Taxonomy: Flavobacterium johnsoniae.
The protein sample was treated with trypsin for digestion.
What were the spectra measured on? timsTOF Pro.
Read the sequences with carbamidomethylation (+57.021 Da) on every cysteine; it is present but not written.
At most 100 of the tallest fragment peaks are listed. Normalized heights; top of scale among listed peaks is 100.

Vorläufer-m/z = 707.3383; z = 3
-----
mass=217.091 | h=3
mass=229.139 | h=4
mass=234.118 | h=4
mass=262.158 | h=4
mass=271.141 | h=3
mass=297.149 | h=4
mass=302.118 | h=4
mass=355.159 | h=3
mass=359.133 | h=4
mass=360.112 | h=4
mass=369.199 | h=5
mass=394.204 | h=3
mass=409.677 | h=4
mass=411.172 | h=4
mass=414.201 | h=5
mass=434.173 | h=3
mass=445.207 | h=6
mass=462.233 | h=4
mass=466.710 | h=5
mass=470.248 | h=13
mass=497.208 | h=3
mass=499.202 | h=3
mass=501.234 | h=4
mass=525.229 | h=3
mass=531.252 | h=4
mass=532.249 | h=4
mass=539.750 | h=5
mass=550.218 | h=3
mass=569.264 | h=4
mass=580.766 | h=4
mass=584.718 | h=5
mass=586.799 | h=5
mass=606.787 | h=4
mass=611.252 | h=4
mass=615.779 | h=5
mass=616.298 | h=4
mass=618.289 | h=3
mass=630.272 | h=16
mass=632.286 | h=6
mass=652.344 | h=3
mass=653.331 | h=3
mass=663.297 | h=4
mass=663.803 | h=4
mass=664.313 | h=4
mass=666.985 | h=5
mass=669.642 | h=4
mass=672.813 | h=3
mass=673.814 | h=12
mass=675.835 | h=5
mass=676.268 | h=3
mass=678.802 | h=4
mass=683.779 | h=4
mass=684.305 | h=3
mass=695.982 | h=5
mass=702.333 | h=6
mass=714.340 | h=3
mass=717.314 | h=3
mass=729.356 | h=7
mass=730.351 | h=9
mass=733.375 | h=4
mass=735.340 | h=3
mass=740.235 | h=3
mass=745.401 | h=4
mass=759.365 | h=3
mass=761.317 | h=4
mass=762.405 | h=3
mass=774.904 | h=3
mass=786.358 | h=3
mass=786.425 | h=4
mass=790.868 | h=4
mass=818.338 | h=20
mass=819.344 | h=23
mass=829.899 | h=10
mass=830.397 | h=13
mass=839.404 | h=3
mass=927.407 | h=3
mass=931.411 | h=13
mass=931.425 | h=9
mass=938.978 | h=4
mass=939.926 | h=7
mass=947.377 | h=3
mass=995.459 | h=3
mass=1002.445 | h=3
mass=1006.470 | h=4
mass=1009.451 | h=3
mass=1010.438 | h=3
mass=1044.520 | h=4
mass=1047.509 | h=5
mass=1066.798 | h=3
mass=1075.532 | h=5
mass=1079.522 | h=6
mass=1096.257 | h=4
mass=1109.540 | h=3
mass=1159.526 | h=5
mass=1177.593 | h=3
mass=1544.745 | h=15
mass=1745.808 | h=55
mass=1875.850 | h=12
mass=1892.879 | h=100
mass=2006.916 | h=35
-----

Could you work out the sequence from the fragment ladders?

The precursor has m/z 707.3383 and charge 3+, which gives a neutral mass of 2118.993 Da.

In the y series, reading runs from the C-terminus and begins at water plus a proton (19.018):
y? 369.199: +350.181 = an unread stretch
y? 470.248: +101.049 = T
y? 630.272: +160.024 = C(+57.02)
y? 761.317: +131.045 = M
y? 818.338: +57.021 = G
y? 931.425: +113.087 = L/I
y? 1044.520: +113.095 = L/I
y? 1544.745: +500.225 = an unread stretch
y? 1745.808: +201.063 = perhaps N + S (order unknown)
y? 1892.879: +147.071 = F
y? 2006.916: +114.037 = N
What remains between the final y ion and the whole peptide (MH+)? 113.08 = L/I

b series, N-terminal residue first, counted from a proton (1.007):
b? 462.233: +461.226 = an unread stretch
b? 663.297: +201.064 = perhaps N + S (order unknown)

Given the precursor mass, the b ion at 462.233 and the y ion at 1745.808 break bonds that are 87.03 apart: S
Given the precursor mass, the b ion at 462.233 and the y ion at 1544.745 break bonds that are 114.03 apart: N
Given the precursor mass, the b ion at 663.297 and the y ion at 1544.745 break bonds that are 87.03 apart: S
Given the precursor mass, the b ion at 663.297 and the y ion at 1044.520 break bonds that are 413.19 apart: an unread stretch

Combined: LNFSNS[gap 413.19]LLGMCT[gap 350.181]. These steps give only the mass of each gap. L stands for leucine or isoleucine, which have the same mass.

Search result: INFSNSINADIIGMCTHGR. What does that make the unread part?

413.19 = INAD (calculated 413.191)
350.181 = HGR (calculated 350.181)
Whole peptide: calculated 2118.994 Da, measured 2118.993.

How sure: 99%
Peak annotations:
- 369.199: y3
- 470.248: y4
- 630.272: y5
- 761.317: y6
- 818.338: y7
- 409.677: y7^2
- 931.425: y8
- 1044.520: y9
- 1159.526: y10
- 615.779: y11^2
- 672.813: y12^2
- 729.356: y13^2
- 1544.745: y14
- 829.899: y15^2
- 1745.808: y16
- 1892.879: y17
- 2006.916: y18
- 669.642: y18^3
- 462.233: b4
- 663.297: b6
- 606.787: y11-H2O^2
- 663.803: y12-H2O^2
- 1875.850: y17-NH3
- 995.459: y18-NH3^2
- 445.207: b4-NH3
- 759.365: b7-NH3
- 414.201: int INAD
- 830.397: y15^2 13C